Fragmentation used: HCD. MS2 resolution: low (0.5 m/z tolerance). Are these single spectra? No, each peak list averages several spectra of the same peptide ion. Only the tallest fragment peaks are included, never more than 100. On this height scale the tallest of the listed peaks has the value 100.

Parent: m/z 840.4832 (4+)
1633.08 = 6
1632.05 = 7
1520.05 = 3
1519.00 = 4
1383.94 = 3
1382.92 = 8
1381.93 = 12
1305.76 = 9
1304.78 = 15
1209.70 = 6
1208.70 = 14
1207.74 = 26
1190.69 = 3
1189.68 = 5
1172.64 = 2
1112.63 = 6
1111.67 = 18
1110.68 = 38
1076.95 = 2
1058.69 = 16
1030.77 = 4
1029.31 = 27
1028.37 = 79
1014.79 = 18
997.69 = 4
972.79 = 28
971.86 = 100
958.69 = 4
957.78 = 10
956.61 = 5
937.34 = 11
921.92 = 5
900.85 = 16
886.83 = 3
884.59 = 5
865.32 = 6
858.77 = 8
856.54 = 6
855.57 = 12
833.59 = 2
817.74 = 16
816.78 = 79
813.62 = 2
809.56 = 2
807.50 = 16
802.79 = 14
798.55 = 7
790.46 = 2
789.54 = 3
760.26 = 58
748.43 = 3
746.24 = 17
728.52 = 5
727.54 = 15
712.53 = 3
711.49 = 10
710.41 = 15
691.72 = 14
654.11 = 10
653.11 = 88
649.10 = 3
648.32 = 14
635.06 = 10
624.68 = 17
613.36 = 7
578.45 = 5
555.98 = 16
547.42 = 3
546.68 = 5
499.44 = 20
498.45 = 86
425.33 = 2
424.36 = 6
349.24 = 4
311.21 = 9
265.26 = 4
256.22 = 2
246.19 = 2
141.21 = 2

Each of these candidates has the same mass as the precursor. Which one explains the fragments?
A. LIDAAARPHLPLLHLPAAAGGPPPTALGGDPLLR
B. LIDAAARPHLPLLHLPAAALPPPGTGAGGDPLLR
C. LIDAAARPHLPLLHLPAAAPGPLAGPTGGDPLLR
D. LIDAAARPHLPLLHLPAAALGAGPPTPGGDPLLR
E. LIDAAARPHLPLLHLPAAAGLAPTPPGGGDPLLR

B
In terms of matched b and y ions, the counts are 21 for A, 28 for B, 20 for C, 23 for D and 21 for E.

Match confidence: 99%
Fragment ions: 498.45 y4, 613.36 y5, 727.54 y7, 798.55 y8, 855.57 y9, 956.61 y10, 1110.68 y12, 555.98 y12^2, 1207.74 y13, 1304.78 y14, 653.11 y14^2, 1058.69 b10, 578.45 b11^2, 635.06 b12^2, 1381.93 b13, 691.72 b13^2, 1519.00 b14, 760.26 b14^2, 1632.05 b15, 816.78 b15^2, 865.32 b16^2, 900.85 b17^2, 624.68 b18^3, 971.86 b19^2, 648.32 b19^3, 1028.37 b20^2, 710.41 y7-NH3, 1189.68 y13-H2O, 1030.77 a10, 499.44 y4+i, 728.52 y7+i, 856.54 y9+i, 1111.67 y12+i, 1208.70 y13+i, 1305.76 y14+i, 1382.92 b13+i, 1520.05 b14+i, 1633.08 b15+i